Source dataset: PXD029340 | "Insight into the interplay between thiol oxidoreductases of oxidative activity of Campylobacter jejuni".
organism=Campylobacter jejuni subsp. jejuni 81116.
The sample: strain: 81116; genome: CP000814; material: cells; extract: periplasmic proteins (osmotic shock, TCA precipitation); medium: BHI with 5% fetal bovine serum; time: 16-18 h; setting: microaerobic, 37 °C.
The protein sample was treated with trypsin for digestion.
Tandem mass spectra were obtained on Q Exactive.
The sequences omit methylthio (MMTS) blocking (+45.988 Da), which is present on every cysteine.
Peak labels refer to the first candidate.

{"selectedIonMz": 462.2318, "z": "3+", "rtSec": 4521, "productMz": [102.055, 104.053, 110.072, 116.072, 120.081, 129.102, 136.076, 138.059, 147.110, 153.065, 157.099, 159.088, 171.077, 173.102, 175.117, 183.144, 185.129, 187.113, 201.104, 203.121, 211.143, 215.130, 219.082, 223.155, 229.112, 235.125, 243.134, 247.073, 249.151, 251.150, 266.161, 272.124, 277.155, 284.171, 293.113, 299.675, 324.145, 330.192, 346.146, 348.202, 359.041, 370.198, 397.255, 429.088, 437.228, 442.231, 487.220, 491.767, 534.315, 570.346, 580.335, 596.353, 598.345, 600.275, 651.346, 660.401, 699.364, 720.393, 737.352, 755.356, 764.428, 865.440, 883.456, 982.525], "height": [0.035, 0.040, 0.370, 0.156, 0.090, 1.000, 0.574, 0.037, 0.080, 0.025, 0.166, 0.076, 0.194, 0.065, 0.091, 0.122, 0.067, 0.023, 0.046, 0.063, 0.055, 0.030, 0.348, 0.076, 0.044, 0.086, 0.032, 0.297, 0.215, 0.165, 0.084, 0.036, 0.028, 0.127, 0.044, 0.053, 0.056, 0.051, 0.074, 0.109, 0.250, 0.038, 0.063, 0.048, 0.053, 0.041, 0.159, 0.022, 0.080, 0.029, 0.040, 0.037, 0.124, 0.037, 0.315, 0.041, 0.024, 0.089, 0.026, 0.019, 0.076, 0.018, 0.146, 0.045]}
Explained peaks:
mz,ion
129.102,a2
136.076,Imm-Y
110.072,Imm-H
247.073,internal DM
157.099,b2
251.150,internal HL
883.456,y6
284.171,y2
720.393,y5
266.161,y2-H2O
534.315,y4
147.110,y1
223.155,internal HL-CO
346.146,internal VDM
397.255,y3
324.145,internal WH
437.228,internal WHL
982.525,y7
442.231,y6^2
104.053,Imm-M
272.124,b3
491.767,y7^2
Peptide call: GVDMVYWHLHK
Conf.: confident
Mods: none
Precursor error: -1.6 ppm
Matched intensity: 51%
Backbone bonds with an ion: 9 of 10
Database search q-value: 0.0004
Order taken from the database: G1-V2